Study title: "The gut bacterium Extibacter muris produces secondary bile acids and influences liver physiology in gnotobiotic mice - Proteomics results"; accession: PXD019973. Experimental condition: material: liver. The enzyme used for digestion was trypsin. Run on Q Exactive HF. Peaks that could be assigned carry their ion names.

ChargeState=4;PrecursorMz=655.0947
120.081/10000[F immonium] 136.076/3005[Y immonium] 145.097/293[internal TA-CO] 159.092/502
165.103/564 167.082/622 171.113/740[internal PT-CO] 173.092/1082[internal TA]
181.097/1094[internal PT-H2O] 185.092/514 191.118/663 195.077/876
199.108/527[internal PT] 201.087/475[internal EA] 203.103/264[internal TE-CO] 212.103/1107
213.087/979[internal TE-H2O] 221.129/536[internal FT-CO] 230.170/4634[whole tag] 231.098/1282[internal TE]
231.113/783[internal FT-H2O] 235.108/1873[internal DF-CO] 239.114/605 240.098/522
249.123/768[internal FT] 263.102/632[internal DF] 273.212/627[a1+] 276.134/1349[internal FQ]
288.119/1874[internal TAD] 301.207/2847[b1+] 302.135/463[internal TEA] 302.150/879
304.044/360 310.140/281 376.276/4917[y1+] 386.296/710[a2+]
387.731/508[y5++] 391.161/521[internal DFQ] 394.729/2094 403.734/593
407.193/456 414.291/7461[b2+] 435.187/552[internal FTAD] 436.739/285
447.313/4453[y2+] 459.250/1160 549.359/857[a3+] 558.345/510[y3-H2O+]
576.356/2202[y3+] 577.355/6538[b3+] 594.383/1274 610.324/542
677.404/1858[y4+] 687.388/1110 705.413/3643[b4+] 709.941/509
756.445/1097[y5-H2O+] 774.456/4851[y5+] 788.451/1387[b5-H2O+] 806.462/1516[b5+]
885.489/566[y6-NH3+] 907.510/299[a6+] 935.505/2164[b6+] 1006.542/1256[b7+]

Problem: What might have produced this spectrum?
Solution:
1) [+229.1629]-ALYQTEAFTADFQQPTEAK[+229.1629] (confidence 99%)

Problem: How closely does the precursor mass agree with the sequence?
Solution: Since the calculated m/z is 655.0942, the error works out to +0.8 ppm.